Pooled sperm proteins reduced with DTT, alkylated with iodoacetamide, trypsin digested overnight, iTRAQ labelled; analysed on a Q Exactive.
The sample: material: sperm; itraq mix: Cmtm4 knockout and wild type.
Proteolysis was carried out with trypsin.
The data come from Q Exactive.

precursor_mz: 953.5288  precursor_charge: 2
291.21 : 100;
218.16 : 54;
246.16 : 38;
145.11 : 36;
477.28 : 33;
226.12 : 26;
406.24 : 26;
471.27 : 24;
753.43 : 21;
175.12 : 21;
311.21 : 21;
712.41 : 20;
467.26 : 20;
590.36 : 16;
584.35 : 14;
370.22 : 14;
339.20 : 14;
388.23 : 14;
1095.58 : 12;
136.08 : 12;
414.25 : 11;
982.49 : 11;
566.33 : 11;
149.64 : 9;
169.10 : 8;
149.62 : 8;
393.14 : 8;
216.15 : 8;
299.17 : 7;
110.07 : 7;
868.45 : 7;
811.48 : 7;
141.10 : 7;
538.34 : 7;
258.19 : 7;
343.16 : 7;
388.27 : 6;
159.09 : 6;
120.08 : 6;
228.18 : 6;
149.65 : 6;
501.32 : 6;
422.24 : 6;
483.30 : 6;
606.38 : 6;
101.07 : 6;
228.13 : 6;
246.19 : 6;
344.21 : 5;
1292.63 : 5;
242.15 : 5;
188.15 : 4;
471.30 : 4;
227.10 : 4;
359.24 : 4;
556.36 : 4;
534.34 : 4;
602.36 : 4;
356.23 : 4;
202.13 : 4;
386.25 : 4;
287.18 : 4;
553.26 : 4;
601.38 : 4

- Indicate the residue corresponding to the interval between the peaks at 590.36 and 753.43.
  The gap amounts to 163.07; the matching residue is tyrosine (Y) at residue mass 163.06.

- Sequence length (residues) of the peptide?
  The peptide is 15 residues long.

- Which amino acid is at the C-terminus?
  Lysine, symbol K.

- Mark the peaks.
  291.21 y1
406.24 y2
477.28 y3
590.36 y4
753.43 y5
868.45 y6
982.49 y7
1095.58 y8
246.16 b1
414.25 b3
471.27 b4
584.35 b5
712.41 b6
811.48 b7
388.23 y2-H2O
218.16 a1
386.25 a3
556.36 a5
141.10 PA-CO internal
169.10 PA internal
226.12 PAG internal
228.13 QV internal
242.15 LQ internal
299.17 GLQ internal
339.20 PAGL internal
343.16 LND internal
393.14 NDY internal
467.26 PAGLQ internal
566.33 PAGLQV internal
101.07 immonium Q
136.08 immonium Y
145.11 intact tag

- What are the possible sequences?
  {"(itraq4)-TPAGLQVLNDYLADK(itraq4)": "very strong, 99%"}

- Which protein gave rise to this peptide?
  Elongation factor 1-beta (Eef1b, O70251), residues 8 to 22 (not unique: other genes encoding it, 1).

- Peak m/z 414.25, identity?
  At m/z 414.25: b3, corresponding to the first 3 residues (TPA), charge 1+.